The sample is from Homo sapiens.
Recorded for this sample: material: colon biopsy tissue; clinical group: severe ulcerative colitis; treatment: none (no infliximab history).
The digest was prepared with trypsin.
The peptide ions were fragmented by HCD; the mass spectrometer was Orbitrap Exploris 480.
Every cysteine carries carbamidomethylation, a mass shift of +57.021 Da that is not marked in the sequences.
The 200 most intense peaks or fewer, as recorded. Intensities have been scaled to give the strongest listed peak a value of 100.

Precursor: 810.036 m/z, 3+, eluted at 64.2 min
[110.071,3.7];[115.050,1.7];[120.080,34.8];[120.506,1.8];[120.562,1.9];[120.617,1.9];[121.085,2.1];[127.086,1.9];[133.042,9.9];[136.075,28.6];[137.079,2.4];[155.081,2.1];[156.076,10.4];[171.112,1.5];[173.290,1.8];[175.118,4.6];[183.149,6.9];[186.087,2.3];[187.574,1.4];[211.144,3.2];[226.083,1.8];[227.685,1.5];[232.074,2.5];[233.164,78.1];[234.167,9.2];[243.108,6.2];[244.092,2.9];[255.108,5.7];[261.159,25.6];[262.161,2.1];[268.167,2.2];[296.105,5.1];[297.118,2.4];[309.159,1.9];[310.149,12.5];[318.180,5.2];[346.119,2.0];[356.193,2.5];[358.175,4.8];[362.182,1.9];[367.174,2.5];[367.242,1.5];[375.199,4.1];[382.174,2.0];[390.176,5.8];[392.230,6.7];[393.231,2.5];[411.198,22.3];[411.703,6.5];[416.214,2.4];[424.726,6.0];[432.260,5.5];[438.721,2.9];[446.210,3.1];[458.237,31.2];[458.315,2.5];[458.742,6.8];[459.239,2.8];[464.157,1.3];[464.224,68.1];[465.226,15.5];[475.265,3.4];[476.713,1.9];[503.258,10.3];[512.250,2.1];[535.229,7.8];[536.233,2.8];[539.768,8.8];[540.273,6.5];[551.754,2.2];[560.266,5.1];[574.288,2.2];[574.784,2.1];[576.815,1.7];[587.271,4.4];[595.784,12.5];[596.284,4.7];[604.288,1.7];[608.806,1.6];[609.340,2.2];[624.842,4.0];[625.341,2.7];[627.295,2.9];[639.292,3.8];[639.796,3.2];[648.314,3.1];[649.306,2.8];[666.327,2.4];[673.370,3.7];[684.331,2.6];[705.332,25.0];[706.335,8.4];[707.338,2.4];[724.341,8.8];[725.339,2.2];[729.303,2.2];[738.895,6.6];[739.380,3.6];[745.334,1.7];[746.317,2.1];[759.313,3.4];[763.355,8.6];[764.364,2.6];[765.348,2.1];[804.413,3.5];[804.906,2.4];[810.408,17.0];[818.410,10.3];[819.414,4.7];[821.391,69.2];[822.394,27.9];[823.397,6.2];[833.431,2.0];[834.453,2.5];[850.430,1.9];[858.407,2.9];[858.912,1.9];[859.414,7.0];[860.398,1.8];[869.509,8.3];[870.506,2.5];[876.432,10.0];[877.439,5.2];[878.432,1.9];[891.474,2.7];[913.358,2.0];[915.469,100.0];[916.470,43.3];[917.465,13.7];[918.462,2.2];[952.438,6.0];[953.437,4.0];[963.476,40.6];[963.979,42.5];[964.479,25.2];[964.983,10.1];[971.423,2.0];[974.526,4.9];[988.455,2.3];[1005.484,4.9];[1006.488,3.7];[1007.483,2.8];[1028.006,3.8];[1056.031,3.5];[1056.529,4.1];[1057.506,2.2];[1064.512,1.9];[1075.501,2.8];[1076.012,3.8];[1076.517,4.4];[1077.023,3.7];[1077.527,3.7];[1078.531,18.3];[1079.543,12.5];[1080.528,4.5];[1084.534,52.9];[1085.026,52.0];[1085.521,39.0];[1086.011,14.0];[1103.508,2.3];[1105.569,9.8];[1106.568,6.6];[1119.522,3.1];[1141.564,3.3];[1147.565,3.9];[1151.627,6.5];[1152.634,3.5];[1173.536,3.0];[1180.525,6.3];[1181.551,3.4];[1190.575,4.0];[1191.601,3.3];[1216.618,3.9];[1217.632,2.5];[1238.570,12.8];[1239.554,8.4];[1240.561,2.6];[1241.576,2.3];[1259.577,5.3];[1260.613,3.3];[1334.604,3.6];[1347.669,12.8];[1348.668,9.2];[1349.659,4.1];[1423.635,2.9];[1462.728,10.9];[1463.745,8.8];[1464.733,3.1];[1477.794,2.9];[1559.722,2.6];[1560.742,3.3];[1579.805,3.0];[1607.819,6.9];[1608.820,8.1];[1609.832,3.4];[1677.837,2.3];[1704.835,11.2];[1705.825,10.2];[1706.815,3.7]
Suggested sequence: IFK[+43.0058]GCNIENACYPLGICAER
Estimated probability: 85%
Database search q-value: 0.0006
Measured neutral mass: 2427.086 Da
Order taken from the database: I1-F2, G4-C5, A18-E19
Labelled peaks: 915.469: y8+; 233.164: a2+; 916.470: y8+ M+1; 120.080: imm(F); 458.237: y8++; 136.075: imm(Y); 261.159: b2+; 705.332: y6+; 1078.531: y9+; 917.465: y8+ M+2; 1238.570: y10+; 595.784: b10++; 1079.543: y9+ M+1; 818.410: y7+; 876.432: b7+; 133.042: imm(C(cam)); 234.167: a2+ M+1; 539.768: y9++; 763.355: b6+; 706.335: y6+ M+1; 535.229: y4+; 859.414: b7-NH3+; 183.149: int. PL-CO; 458.742: y8++ M+1; 540.273: y9++ M+1; 432.260: b3+; 877.439: b7+ M+1; 560.266: b9++; 1005.484: b8+; 358.175: y3-NH3+; 819.414: y7+ M+1; 596.284: b10++ M+1; 175.118: y1+; 587.271: b10-NH3++; 375.199: y3+; 1190.575: b10+; 1006.488: b8+ M+1; 211.144: int. PL; 1119.522: b9+; 648.314: y5+; 1173.536: b10-NH3+; 1423.635: y12+; 438.721: b7++; 244.092: int. EN; 1007.483: b8+ M+2; 459.239: y8++ M+2; 649.306: b5+; 536.233: y4+ M+1; 764.364: b6+ M+1; 232.074: int. AC; 707.338: y6+ M+2; 137.079: imm(Y) M+1; 988.455: b8-NH3+; 186.087: int. NA; 918.462: y8+ M+3; 268.167: int. PLG; 551.754: b9-NH3++; 746.317: b6-NH3+; 262.161: b2+ M+1; 346.119: int. NAC; 382.174: b6++; 226.083: int. EN-H2O; 745.334: b6-H2O+; 171.112: int. LG